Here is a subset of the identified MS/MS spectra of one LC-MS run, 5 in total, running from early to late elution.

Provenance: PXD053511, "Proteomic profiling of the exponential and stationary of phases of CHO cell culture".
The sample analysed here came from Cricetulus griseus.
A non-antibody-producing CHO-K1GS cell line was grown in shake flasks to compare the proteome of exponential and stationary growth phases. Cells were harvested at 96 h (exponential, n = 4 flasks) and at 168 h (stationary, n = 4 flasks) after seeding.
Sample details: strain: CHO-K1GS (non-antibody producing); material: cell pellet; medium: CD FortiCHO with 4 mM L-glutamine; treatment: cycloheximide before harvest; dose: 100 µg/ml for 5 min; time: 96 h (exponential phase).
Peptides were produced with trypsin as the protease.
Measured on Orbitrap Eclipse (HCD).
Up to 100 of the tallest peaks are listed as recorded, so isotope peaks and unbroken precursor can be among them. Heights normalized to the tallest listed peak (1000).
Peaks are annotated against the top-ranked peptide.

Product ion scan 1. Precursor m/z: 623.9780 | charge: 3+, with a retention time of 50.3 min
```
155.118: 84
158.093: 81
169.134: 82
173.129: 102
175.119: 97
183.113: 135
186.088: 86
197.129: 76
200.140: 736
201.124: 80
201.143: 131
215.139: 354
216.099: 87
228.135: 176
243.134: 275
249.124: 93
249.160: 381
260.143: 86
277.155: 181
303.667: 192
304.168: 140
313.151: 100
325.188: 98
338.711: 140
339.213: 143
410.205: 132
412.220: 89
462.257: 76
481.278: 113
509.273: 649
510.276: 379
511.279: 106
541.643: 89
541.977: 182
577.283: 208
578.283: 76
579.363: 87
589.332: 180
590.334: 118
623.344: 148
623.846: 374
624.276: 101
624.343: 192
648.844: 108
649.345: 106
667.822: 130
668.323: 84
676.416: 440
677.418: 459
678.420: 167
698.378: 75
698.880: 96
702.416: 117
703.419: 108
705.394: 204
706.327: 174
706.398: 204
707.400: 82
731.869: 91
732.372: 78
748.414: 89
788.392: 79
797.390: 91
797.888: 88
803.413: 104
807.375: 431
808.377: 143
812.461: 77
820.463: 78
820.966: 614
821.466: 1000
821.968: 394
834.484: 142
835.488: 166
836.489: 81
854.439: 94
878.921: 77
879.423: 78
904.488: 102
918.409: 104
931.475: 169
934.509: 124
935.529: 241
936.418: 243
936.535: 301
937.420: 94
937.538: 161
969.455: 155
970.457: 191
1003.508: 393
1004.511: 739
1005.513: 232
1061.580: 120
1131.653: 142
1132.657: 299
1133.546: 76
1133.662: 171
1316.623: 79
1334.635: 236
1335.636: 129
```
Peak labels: 462.257 [y4]; 577.283 [y5 +D]; 706.327 [y6 +E]; 807.375 [y7 +T]; 936.418 [y8 +E]; 1334.635 [y12]; 667.822 [y12++]; 731.869 [y13++ +K]; 797.390 [y14++ +M]; 878.921 [y15++ +Y]; 277.155 [b2 +LY]; 934.509 [b8]; 918.409 [y8-H2O]; 1316.623 [y12-H2O]; 788.392 [y14-H2O++]; 803.413 [b7-H2O]; 249.160 [a2]; 578.283 [y5 isotope]; 668.323 [y12++ isotope]; 732.372 [y13++ isotope]; 797.888 [y14++ isotope]; 808.377 [y7 isotope]; 879.423 [y15++ isotope]; 937.420 [y8 isotope]; 1335.636 [y12 isotope]
Putative IDs:
- LYMKPTSLETEDDSIK, probability 0.99
Chemical formula: C81H132N18O30S; Organism: Cricetulus griseus
Looks chimeric with: NLPPSGAVPVTGTPPHVVK (3+), giving 228.135 [b2]; 325.188 [b3]; 509.273 [b5]; 579.363 [y5]; 676.416 [y6]; 834.484 [y8]; 935.529 [y9]; 1131.653 [y11]

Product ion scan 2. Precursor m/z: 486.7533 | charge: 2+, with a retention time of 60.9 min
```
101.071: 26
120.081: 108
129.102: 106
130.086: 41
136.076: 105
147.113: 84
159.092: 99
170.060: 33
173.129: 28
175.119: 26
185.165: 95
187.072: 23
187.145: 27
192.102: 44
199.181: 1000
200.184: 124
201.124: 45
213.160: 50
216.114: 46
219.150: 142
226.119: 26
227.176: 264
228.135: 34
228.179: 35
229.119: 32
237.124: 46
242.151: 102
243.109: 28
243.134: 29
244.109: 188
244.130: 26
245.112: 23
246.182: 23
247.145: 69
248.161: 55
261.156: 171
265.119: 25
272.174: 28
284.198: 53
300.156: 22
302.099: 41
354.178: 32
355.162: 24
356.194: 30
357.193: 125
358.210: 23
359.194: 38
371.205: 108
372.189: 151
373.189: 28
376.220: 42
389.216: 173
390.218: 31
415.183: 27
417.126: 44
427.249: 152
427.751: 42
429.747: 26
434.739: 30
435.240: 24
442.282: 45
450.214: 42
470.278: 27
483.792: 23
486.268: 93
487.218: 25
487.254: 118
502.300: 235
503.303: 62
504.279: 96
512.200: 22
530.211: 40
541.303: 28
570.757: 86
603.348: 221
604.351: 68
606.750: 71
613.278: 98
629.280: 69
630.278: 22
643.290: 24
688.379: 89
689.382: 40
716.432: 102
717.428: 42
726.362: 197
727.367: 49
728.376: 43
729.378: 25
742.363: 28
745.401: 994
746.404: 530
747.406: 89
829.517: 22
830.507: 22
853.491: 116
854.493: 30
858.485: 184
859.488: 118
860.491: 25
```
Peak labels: 175.119 [y1 +R]; 450.214 [y4 +MGS]; 613.278 [y5 +Y]; 726.362 [y6 +L]; 247.145 [b2 +FV]; 219.150 [a2]; 120.081 [F immonium]; 136.076 [Y immonium]; 727.367 [y6 isotope]; 728.376 [y6 2nd isotope]; 729.378 [y6 3rd isotope]
Putative IDs:
- FVLYMGSR, probability 0.90
Chemical formula: C45H69N11O11S
Looks chimeric with: LLGWIQNK (2+), giving 147.113 [y1]; 227.176 [b2]; 261.156 [y2]; 284.198 [b3]; 389.216 [y3]; 470.278 [b4]; 502.300 [y4]; 688.379 [y5]; 745.401 [y6]; 858.485 [y7]

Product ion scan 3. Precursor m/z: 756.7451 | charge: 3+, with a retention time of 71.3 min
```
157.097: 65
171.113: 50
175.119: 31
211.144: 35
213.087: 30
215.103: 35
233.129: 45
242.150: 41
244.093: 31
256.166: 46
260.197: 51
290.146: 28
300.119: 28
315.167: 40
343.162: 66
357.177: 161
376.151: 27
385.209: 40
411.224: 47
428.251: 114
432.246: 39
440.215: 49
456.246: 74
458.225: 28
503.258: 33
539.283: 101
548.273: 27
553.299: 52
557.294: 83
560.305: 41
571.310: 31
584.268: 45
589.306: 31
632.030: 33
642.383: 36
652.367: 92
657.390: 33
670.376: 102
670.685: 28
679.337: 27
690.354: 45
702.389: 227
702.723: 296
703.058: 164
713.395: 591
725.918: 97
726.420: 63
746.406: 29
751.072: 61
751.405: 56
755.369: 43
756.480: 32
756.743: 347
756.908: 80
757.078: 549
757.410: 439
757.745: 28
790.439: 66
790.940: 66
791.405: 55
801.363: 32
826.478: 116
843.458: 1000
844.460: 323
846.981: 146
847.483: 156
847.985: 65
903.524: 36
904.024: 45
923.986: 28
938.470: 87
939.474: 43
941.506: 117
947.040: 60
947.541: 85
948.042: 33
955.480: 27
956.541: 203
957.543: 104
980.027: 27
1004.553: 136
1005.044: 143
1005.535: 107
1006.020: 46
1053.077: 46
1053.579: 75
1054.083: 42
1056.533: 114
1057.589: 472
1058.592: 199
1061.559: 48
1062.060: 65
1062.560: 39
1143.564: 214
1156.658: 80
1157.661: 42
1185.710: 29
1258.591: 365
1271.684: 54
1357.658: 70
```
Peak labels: 260.197 [y2 +LK]; 1185.710 [y10]; 657.390 [y11++ +Q]; 725.918 [y12++ +H]; 790.439 [y13++ +E]; 846.981 [y14++ +L]; 903.524 [y15++ +I]; 947.040 [y16++ +S]; 1004.553 [y17++ +D]; 1053.077 [y18++ +P]; 702.389 [y18+++]; 376.151 [b3 +YPD]; 1061.559 [b18++]; 428.251 [y4-NH3]; 233.129 [a2]; 751.072 [prec-NH3+++]; 756.743 [prec+++]; 702.723 [y18+++ isotope]; 703.058 [y18+++ 2nd isotope]; 726.420 [y12++ isotope]; 751.405 [prec-NH3+++ isotope]; 757.078 [prec+++ isotope]; 757.410 [prec+++ 2nd isotope]; 757.745 [prec+++ 3rd isotope]; 790.940 [y13++ isotope]; 847.483 [y14++ isotope]; 847.985 [y14++ 2nd isotope]; 904.024 [y15++ isotope]; 947.541 [y16++ isotope]; 948.042 [y16++ 2nd isotope]; 1053.579 [y18++ isotope]; 1054.083 [y18++ 2nd isotope]; 1062.060 [b18++ isotope]; 1062.560 [b18++ 2nd isotope]
Putative IDs:
- YPDSILEHQIQVRPFNALK, probability 0.90
Chemical formula: C104H162N28O29
Looks chimeric with: LGADVTLPSVQGDLK (2+), giving 171.113 [b2]; 242.150 [b3]; 357.177 [b4]; 432.246 [y4]; 456.246 [b5]; 557.294 [b6]; 560.305 [y5]; 670.376 [b7]; 746.406 [y7]; 843.458 [y8]; 956.541 [y9]; 1057.589 [y10]; 1156.658 [y11]; 1271.684 [y12]

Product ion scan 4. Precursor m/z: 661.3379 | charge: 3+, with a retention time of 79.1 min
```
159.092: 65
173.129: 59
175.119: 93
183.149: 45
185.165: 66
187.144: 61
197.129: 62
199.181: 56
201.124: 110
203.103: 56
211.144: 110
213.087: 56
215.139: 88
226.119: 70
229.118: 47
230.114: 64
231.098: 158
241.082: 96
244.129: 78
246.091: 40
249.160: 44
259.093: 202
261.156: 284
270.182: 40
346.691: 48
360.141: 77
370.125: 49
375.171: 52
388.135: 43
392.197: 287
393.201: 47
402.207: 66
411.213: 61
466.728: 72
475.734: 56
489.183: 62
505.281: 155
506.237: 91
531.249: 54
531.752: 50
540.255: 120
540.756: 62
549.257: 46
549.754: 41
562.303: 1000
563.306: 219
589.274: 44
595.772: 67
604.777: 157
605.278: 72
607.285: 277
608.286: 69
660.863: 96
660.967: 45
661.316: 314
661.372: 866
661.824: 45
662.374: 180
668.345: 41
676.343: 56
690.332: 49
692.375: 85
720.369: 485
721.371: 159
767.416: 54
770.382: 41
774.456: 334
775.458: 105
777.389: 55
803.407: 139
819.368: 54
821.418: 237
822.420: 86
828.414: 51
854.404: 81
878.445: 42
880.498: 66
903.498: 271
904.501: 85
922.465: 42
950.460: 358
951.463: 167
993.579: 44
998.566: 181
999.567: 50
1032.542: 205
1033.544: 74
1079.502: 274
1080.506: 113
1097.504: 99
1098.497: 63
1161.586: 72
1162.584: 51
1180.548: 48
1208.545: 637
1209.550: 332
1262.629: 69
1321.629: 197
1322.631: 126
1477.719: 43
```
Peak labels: 261.156 [y2 +NK]; 392.197 [y3 +M]; 505.281 [y4 +L]; 562.303 [y5 +G]; 774.456 [y7 +LV]; 903.498 [y8 +E]; 1032.542 [y9 +E]; 1161.586 [y10 +E]; 1262.629 [y11 +T]; 506.237 [b4]; 607.285 [b5 +T]; 720.369 [b6 +I]; 821.418 [b7 +T]; 411.213 [b7++]; 950.460 [b8 +E]; 475.734 [b8++]; 1079.502 [b9 +E]; 540.255 [b9++]; 1208.545 [b10 +E]; 604.777 [b10++]; 1321.629 [b11 +L]; 1477.719 [b13 +VG]; 244.129 [y2-NH3]; 375.171 [y3-NH3]; 589.274 [b5-H2O]; 803.407 [b7-H2O]; 402.207 [b7-H2O++]; 466.728 [b8-H2O++]; 531.249 [b9-H2O++]; 595.772 [b10-H2O++]; 692.375 [a6]; 922.465 [a8]; 1180.548 [a10]; 187.144 [TI-CO internal]; 197.129 [TI-H2O internal]; 203.103 [TE-CO internal]; 213.087 [TE-H2O internal]; 215.139 [TI internal]; 231.098 [TE internal]; 241.082 [EE-H2O internal]; 246.091 [MN internal]; 259.093 [EE internal]; 270.182 [LVG internal]; 360.141 [TEE internal]; 370.125 [EEE-H2O internal]; 388.135 [EEE internal]; 489.183 [TEEE internal]; 393.201 [y3 isotope]; 531.752 [b9-H2O++ isotope]; 540.756 [b9++ isotope]; 563.306 [y5 isotope]; 605.278 [b10++ isotope]; 608.286 [b5 isotope]; 721.371 [b6 isotope]; 775.458 [y7 isotope]; 822.420 [b7 isotope]; 904.501 [y8 isotope]; 951.463 [b8 isotope]; 1033.544 [y9 isotope]; 1080.506 [b9 isotope]; 1162.584 [y10 isotope]; 1209.550 [b10 isotope]; 1322.631 [b11 isotope]
Putative IDs:
- FRSDTITEEELVGLMNK, probability 0.99
Chemical formula: C85H140N22O30S

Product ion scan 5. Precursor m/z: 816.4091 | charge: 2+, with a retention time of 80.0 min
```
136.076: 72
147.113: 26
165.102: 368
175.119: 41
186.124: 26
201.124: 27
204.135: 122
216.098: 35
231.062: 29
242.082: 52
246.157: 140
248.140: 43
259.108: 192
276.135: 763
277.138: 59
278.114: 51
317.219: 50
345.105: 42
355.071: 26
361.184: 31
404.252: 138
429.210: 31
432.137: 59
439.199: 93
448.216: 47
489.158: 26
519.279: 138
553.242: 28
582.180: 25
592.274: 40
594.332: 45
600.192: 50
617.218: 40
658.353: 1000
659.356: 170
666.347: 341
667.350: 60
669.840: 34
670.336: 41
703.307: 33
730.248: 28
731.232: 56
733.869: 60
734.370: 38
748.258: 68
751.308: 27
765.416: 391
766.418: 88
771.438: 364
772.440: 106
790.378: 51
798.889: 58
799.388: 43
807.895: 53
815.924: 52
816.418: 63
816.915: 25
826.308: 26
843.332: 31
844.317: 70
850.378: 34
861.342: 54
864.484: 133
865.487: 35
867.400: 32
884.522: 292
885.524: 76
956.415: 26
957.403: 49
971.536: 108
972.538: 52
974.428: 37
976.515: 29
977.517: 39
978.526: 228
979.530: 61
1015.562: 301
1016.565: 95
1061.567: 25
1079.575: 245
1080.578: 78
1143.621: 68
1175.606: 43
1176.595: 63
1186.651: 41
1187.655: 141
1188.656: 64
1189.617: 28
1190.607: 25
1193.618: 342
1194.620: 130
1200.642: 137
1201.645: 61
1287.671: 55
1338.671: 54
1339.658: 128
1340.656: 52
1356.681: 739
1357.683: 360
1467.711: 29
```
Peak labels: 147.113 [y1 +K]; 204.135 [y2 +G]; 317.219 [y3 +L]; 404.252 [y4 +S]; 519.279 [y5 +D]; 666.347 [y6 +F]; 765.416 [y7 +V]; 864.484 [y8 +V]; 978.526 [y9 +N]; 1079.575 [y10 +T]; 1193.618 [y11 +N]; 1356.681 [y12 +Y]; 276.135 [b2 +FQ]; 439.199 [b3 +Y]; 553.242 [b4 +N]; 867.400 [b7 +TNV]; 186.124 [y2-H2O]; 1061.567 [y10-H2O]; 1175.606 [y11-H2O]; 1176.595 [y11-NH3]; 1338.671 [y12-H2O]; 1339.658 [y12-NH3]; 669.840 [y12-H2O++]; 670.336 [y12-NH3++]; 733.869 [y13-H2O++]; 259.108 [b2-NH3]; 751.308 [b6-NH3]; 850.378 [b7-NH3]; 248.140 [a2]; 807.895 [prec-NH3++]; 201.124 [SL internal]; 216.098 [NT internal]; 278.114 [YN internal]; 429.210 [NTNV internal]; 136.076 [Y immonium]; 277.138 [b2 isotope]; 667.350 [y6 isotope]; 734.370 [y13-H2O++ isotope]; 766.418 [y7 isotope]; 865.487 [y8 isotope]; 979.530 [y9 isotope]; 1080.578 [y10 isotope]; 1194.620 [y11 isotope]; 1340.656 [y12-NH3 isotope]; 1357.683 [y12 isotope]
Putative IDs:
- FQYNTNVVFDSLGK, probability 0.99
Chemical formula: C75H110N18O23; Organism: Cricetulus griseus
Looks chimeric with: DDNSGQMLLPLSDAR (2+), giving 175.119 [y1]; 231.062 [b2]; 246.157 [y2]; 345.105 [b3]; 361.184 [y3]; 432.137 [b4]; 448.216 [y4]; 489.158 [b5]; 617.218 [b6]; 658.353 [y6]; 748.258 [b7]; 771.438 [y7]; 861.342 [b8]; 884.522 [y8]; 974.428 [b9]; 1015.562 [y9]; 1143.621 [y10]; 1200.642 [y11]; 1287.671 [y12]